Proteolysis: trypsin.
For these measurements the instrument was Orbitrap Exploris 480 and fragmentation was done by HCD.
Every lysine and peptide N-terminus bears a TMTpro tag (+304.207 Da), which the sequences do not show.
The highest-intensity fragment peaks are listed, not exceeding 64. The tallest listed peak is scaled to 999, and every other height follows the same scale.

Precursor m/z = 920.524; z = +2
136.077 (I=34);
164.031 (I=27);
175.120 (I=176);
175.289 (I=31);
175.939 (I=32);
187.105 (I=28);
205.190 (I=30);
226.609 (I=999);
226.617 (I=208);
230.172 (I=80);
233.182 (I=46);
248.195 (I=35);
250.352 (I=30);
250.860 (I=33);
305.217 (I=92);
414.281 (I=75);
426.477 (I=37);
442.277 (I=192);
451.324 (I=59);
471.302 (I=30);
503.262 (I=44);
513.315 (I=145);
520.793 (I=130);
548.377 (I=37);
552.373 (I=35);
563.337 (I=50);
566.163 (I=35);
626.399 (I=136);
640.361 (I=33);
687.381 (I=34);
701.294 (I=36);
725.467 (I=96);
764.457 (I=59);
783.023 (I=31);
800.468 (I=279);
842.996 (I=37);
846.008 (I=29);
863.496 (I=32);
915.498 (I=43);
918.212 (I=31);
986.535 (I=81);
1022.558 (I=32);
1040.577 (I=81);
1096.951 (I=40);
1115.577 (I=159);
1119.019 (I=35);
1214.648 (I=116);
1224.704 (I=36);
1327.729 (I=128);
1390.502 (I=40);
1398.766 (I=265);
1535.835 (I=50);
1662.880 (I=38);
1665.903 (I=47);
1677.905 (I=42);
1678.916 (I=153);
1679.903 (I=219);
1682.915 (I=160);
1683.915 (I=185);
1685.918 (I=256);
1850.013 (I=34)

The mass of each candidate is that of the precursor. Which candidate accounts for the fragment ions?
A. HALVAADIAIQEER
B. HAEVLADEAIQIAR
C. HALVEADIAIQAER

Chosen: C (HALVEADIAIQAER).

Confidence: 99%
Fragment assignments:
* 175.120 = y1
* 305.217 = whole tag
* 414.281 = a1
* 442.277 = b1
* 503.262 = y4
* 513.315 = b2
* 520.793 = b7++
* 626.399 = b3
* 687.381 = y6
* 725.467 = b4
* 800.468 = y7
* 915.498 = y8
* 986.535 = y9
* 1022.558 = b7-H2O
* 1040.577 = b7
* 1115.577 = y10
* 1214.648 = y11
* 1224.704 = b9
* 1327.729 = y12
* 1398.766 = y13